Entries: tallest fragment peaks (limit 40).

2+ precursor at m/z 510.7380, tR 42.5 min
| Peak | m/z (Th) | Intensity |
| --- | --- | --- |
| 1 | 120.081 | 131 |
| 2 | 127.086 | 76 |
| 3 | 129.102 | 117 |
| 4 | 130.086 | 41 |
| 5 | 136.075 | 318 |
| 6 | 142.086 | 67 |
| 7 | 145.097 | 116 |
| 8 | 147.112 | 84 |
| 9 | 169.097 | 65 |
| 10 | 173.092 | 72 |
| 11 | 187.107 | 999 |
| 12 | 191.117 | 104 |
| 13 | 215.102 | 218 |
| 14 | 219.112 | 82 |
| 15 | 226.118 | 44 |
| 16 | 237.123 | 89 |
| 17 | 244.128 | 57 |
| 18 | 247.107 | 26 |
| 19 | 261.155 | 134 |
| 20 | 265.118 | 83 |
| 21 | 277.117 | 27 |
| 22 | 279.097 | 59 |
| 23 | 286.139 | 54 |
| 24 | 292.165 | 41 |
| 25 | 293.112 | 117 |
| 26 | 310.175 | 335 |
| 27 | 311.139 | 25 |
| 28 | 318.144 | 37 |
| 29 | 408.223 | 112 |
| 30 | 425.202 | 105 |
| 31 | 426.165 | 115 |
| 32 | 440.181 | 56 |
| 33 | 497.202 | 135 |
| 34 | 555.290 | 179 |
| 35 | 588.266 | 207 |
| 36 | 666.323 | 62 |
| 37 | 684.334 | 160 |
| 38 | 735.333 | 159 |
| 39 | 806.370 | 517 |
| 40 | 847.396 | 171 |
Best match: DVAFYDYK (prob. 0.99)
Elemental formula: C49H65N9O15
Precursor error: +1.4 ppm
Explained intensity: 69%
Species: Staphylococcus aureus
Order not shown by the fragments: D1-V2
Peak labels:
  147.112 y1
  310.175 y2
  425.202 y3
  588.266 y4
  735.333 y5
  806.370 y6
  215.102 b2
  286.139 b3
  129.102 y1-18
  130.086 y1-17
  292.165 y2-18
  187.107 a2
  191.117 internal AF-28
  219.112 internal AF
  279.097 internal YD
  311.139 internal FY
  426.165 internal FYD
  497.202 internal AFYD
  120.081 imm F
  136.075 imm Y

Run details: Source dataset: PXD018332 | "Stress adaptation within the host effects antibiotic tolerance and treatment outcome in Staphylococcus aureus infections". In terms of species, the sample is from Staphylococcus aureus. The sample: extract: insoluble protein fraction, trypsin digest. Proteins were digested with trypsin. The data come from Q Exactive.